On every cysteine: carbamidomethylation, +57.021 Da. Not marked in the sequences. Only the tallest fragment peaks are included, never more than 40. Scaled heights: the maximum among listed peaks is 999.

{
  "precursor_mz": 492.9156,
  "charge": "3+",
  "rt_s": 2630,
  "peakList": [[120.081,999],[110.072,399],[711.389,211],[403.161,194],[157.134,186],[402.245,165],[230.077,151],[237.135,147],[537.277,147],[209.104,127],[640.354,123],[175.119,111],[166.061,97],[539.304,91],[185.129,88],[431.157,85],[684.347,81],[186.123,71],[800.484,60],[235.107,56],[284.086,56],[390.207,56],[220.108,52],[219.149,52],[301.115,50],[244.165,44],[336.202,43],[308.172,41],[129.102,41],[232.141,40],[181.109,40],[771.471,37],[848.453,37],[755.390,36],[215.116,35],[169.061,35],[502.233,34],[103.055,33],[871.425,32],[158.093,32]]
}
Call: [Gln->pyro-Glu]-QGDFVVHATHGIGR
Reliability: high, 99%
Mods: cyclisation to pyroglutamate on the N-terminus; Formula: C65H97N21O19; Theoretical neutral mass: 1475.7270 Da; Backbone bonds with an ion: 10 of 13; Source protein: Transcription-repair-coupling factor (mfd, A0AAD3ZZ97); Residues: 502-515; Measured neutral mass: 1475.725 Da; Order taken from the database: Q1-G2, G11-I12
Assignments: 175.12 -> y1, 232.14 -> y2, 402.25 -> y4, 539.30 -> y5, 640.35 -> y6, 711.39 -> y7, 848.45 -> y8, 169.06 -> b2, 284.09 -> b3, 431.16 -> b4, 158.09 -> y1-NH3, 215.12 -> y2-NH3, 403.16 -> a4, 181.11 -> internal HA-CO, 209.10 -> internal HA, 237.14 -> internal VH, 308.17 -> internal VHA, 336.20 -> internal VVH, 110.07 -> Imm-H, 120.08 -> Imm-F
Probable co-eluting peptide: DNAFFASGR/2 at m/z 492.73, with 230.08 -> b2, 301.12 -> b3, 390.21 -> y4, 537.28 -> y5, 684.35 -> y6

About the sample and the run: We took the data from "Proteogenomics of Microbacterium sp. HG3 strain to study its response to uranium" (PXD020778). Taxonomy: Microbacterium sp. The sample: strain: HG3. Digestion was done with trypsin. Measured on Q Exactive HF.